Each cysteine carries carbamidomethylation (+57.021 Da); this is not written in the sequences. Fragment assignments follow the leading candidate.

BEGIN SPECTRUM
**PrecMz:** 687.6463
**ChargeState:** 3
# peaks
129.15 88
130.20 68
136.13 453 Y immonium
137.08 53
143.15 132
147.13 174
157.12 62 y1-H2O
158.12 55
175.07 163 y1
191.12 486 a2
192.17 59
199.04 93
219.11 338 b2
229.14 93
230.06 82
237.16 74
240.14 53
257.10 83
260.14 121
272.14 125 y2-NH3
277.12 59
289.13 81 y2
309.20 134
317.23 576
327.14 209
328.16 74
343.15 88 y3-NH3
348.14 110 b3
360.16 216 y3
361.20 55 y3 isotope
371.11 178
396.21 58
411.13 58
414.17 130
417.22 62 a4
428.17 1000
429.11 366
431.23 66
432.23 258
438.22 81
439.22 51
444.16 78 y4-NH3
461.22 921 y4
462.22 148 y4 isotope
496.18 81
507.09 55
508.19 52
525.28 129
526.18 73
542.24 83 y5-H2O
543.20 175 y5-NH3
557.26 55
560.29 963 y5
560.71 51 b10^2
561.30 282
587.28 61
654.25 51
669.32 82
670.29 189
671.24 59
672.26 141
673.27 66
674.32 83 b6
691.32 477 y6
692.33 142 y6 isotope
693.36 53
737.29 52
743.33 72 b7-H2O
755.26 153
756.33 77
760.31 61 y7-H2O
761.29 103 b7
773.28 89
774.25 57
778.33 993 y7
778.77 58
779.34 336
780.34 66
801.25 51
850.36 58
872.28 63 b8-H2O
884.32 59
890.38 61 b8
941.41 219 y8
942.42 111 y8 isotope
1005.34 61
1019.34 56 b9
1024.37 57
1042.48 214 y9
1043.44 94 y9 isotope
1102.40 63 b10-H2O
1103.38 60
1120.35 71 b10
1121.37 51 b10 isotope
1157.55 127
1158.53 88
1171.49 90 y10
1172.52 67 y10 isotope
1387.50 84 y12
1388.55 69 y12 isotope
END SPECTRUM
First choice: AFEPTQSEETYSMVTANR
Conf.: 99%
Modified residues: none; Molecular formula: C87H133N23O33S; Matched intensity: 52%; Cleavages seen: 14 of 17; Measured neutral mass: 2059.917 Da

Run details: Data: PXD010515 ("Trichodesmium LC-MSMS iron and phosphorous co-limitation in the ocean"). The sample originates from Trichodesmium erythraeum IMS101. Sample conditions: strain: IMS101. Cleavage enzyme: trypsin. MS/MS acquired on Orbitrap Fusion. Fragment m/z values are accurate only to about 0.5.